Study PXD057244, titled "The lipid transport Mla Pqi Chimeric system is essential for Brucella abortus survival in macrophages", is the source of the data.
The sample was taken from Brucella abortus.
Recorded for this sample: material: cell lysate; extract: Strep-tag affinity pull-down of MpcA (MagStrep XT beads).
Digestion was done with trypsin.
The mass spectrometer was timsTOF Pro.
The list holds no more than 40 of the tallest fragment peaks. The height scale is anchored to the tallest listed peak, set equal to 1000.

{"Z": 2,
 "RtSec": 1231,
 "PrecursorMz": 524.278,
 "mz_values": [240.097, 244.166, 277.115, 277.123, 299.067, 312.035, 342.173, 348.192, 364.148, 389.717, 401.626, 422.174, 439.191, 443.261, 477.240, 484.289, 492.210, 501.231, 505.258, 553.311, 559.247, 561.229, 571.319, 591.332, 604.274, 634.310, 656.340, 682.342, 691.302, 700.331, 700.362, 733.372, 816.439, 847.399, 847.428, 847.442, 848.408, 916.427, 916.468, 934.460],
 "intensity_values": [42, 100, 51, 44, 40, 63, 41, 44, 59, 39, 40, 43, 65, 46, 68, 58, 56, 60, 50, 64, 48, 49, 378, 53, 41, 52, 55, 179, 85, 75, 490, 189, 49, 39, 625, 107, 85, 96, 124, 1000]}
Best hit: ISFEQQAPK
Confidence: very strong, 99%
PTMs: none; Chemical formula: C47H74N12O15; Share of listed intensity explained: 59%; Cleavages seen: 6 of 8; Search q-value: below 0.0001; Observed mass: 1046.541 Da; Residues whose order the peaks leave open: Q6-A7, P8-K9
Fragment assignments: 244.166 = y2, 443.261 = y4, 571.319 = y5, 700.362 = y6, 847.428 = y7, 934.460 = y8, 348.192 = b3, 477.240 = b4, 342.173 = y6-NH3++, 364.148 = int SFE, 492.210 = int SFEQ